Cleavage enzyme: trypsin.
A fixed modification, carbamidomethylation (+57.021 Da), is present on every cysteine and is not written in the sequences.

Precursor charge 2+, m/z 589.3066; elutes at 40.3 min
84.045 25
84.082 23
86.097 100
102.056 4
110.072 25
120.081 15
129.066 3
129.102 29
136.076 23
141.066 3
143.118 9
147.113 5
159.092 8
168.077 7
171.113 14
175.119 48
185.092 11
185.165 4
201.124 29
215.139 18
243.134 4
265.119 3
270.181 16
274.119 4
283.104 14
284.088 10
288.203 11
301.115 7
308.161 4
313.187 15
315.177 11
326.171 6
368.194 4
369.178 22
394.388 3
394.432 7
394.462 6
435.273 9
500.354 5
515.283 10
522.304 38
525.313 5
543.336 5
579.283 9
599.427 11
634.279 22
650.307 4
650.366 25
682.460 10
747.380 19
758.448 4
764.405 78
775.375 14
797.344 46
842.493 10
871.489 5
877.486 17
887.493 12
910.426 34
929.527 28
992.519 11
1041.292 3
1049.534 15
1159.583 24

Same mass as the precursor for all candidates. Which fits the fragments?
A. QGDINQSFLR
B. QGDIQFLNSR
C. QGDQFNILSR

QGDINQSFLR, candidate A. b and y ions that find a matching peak: 10 for A, 6 for B and 5 for C.

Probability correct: 0.90
Annotation: 86.097 (immonium L/I) | 764.405 (y6) | 175.119 (y1) | 522.304 (y4) | 84.045 (immonium Q-NH3) | 650.366 (y5) | 747.380 (y6-NH3) | 877.486 (y7) | 120.081 (immonium F) | 1049.534 (y9) | 283.104 (b3-H2O) | 288.203 (y2) | 992.519 (y8) | 284.088 (b3-NH3) | 435.273 (y3) | 301.115 (b3) | 168.077 (b2-H2O)